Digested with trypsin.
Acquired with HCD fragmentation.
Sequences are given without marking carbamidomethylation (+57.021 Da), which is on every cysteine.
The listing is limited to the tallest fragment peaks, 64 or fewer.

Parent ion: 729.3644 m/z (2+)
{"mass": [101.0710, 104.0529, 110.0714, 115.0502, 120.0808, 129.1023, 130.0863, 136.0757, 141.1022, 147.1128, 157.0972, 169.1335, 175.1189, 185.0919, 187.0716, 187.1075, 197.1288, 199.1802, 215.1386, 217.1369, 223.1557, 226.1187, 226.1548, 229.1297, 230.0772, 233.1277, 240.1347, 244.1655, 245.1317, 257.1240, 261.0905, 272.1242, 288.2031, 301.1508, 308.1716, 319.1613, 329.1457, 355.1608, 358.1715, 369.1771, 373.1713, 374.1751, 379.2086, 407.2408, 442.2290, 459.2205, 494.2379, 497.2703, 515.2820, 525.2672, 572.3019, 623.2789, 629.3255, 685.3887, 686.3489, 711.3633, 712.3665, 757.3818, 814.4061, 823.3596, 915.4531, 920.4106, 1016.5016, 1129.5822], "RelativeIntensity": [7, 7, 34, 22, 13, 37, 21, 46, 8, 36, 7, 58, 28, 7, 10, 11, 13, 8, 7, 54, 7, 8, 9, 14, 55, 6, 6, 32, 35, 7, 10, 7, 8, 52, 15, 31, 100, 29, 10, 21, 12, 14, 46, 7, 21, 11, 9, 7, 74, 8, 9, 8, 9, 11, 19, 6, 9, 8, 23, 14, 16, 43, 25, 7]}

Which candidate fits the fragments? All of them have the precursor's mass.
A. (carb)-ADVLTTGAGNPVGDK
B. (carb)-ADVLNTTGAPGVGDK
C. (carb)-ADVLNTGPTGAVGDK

Selected: A, (carb)-ADVLTTGAGNPVGDK. Compare the matched b and y ions: 14 for A, 9 for B and 8 for C.

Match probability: 99%
Identified fragments: 147.1128 = y1 | 319.1613 = y3 | 515.2820 = y5 | 629.3255 = y6 | 686.3489 = y7 | 757.3818 = y8 | 814.4061 = y9 | 915.4531 = y10 | 1016.5016 = y11 | 1129.5822 = y12 | 115.0502 = b1 | 230.0772 = b2 | 329.1457 = b3 | 442.2290 = b4 | 129.1023 = y1-H2O | 130.0863 = y1-NH3 | 497.2703 = y5-H2O | 525.2672 = b5-H2O | 301.1508 = a3 | 157.0972 = internal-VG | 169.1335 = internal-PV-CO | 197.1288 = internal-PV | 215.1386 = internal-LT | 272.1242 = internal-VGD | 369.1771 = internal-PVGD